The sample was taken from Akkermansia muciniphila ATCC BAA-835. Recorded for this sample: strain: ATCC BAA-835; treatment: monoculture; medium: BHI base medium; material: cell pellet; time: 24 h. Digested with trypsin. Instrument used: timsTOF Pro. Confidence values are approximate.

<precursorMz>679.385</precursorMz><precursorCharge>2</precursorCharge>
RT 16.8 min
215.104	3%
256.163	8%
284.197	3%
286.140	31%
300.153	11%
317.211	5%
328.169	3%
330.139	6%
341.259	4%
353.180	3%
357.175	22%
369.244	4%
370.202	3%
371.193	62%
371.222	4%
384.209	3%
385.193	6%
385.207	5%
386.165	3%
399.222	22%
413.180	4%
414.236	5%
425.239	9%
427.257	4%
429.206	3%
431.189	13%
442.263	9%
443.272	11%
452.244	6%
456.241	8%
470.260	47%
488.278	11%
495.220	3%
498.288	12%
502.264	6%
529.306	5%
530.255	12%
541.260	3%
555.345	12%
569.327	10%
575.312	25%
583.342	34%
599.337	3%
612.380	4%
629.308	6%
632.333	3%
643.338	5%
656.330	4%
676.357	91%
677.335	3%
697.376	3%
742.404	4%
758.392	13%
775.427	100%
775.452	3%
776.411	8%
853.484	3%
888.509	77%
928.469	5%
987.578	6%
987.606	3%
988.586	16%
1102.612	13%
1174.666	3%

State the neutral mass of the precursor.
With 1.00728 as the proton mass, (m/z − 1.00728) × 2 = 1356.755 Da.

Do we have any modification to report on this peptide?
The answer is no.

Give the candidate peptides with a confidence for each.
ALADVIVTSGNAVK
Certainty: 0.99
Alternative assignments: none found

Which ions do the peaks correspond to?
488.278 is y5, 575.312 is y6, 676.357 is y7, 775.427 is y8, 888.509 is y9, 987.578 is y10, 1102.612 is y11, 256.163 is b3, 371.193 is b4, 470.260 is b5, 583.342 is b6, 414.236 is y4-NH3, 758.392 is y8-NH3, 353.180 is b4-H2O, 452.244 is b5-H2O, 442.263 is a5, 555.345 is a6, 286.140 is internal-ADV, 300.153 is internal-LAD, 330.139 is internal-SGNA, 399.222 is internal-LADV

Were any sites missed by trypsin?
No site was missed.

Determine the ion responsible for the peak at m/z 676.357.
Ion y7 is the peak at m/z 676.357: the last 7 residues (TSGNAVK), charge 1+.

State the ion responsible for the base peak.
The signal at m/z 775.427 corresponds to y8, namely the last 8 residues (VTSGNAVK), charge 1+.

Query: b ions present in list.
b3, b4, b5 and b6.